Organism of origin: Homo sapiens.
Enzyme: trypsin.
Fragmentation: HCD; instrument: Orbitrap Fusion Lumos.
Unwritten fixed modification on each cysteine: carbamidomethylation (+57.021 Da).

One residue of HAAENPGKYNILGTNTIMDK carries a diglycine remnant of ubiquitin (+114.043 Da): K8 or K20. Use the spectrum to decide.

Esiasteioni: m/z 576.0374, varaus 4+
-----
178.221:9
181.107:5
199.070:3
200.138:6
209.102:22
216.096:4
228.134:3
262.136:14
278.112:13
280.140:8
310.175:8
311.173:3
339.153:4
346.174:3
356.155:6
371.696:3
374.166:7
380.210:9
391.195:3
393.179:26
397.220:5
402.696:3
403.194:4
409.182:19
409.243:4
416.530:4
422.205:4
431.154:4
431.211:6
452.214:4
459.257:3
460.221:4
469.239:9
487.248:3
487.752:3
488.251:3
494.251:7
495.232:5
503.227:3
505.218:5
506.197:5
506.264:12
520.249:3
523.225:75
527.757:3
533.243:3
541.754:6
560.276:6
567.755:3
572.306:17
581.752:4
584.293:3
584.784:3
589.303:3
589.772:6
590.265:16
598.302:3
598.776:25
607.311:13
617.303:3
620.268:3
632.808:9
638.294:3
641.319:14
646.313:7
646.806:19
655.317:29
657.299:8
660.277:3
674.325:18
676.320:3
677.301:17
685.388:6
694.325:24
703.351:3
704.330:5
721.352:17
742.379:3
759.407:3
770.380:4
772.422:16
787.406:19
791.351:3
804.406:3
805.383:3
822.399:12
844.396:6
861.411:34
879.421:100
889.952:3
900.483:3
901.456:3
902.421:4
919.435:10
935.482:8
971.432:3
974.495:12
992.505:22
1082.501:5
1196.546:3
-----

A modification at K8 accounts for y3 at 393.179, b11++ at 655.317 and y8 at 879.421, whereas one at K20 does not. The modification is assigned to K8: HAAENPGK[GG]YNILGTNTIMDK.

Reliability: secure
Ion assignments: {"y2": 262.136, "y3": 393.179, "y4": 506.264, "y5": 607.311, "y6": 721.352, "y7": 822.399, "y8": 879.421, "y9": 992.505, "y15++": 889.952, "b2": 209.102, "b3": 280.140, "b4": 409.182, "b5": 523.225, "b7": 677.301, "b7++": 339.153, "b8": 919.435, "b8++": 460.221, "b9": 1082.501, "b9++": 541.754, "b10": 1196.546, "b10++": 598.776, "b11++": 655.317, "y4-H2O": 488.251, "y5-H2O": 589.303, "y6-H2O": 703.351, "y6-NH3": 704.330, "y7-NH3": 805.383, "y7-H2O++": 402.696, "y7-NH3++": 403.194, "y8-H2O": 861.411, "y8-H2O++": 431.211, "y9-H2O": 974.495, "y9-H2O++": 487.752, "b5-H2O": 505.218, "b5-NH3": 506.197, "b7-NH3": 660.277, "b9-NH3++": 533.243, "b10-H2O++": 589.772, "b10-NH3++": 590.265, "b11-H2O++": 646.313, "b11-NH3++": 646.806, "a2": 181.107, "a5": 495.232, "int. NI-CO": 200.138, "int. TN": 216.096, "int. NI": 228.134, "int. YN": 278.112, "int. GTNT": 374.166, "int. YNI": 391.195, "int. PGK[GG]": 397.220, "int. K[GG]YN": 520.249, "int. PGK[GG]YN": 674.325, "int. PGK[GG]YNI": 787.406}
Likely also present: ESYSIYVYK, 2+, precursor 576.29. Ions: y2 310.175, y3 409.243, y4 572.306, y5 685.388, y6 772.422, y7 935.482